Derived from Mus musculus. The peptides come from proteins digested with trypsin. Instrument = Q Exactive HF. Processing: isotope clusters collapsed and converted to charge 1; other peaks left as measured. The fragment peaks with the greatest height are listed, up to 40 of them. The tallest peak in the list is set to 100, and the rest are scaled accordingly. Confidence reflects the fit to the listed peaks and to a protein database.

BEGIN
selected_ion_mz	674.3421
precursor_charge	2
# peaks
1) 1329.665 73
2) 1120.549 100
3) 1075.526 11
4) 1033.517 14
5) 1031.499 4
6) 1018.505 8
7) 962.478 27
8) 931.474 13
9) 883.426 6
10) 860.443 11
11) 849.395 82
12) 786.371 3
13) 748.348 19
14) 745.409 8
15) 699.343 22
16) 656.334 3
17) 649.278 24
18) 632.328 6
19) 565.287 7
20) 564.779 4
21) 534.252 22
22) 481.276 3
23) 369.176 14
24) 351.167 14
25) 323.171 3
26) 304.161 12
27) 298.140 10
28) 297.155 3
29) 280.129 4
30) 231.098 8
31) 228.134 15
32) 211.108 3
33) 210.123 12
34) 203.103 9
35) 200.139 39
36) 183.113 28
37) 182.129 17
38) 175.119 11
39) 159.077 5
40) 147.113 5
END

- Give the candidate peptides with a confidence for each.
  1) QVSALTVDTEER | 99%

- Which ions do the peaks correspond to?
    159.08 int. SA
  175.12 y1
  200.14 a2
  203.10 int. TE-CO
  210.12 b2-H2O
  211.11 b2-NH3
  228.13 b2
  231.10 int. TE
  297.16 b3-H2O
  298.14 b3-NH3
  304.16 y2
  369.18 b4-NH3
  481.28 b5-H2O
  534.25 y4
  649.28 y5
  748.35 y6
  849.40 y7
  962.48 y8
  1033.52 y9
  1120.55 y10

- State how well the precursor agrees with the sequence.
  Since the calculated m/z is 674.3412, the error works out to +1.4 ppm.

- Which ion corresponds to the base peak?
  The peak at m/z 1120.549 is assigned to y10, which represents the last 10 residues (SALTVDTEER), charge 1+.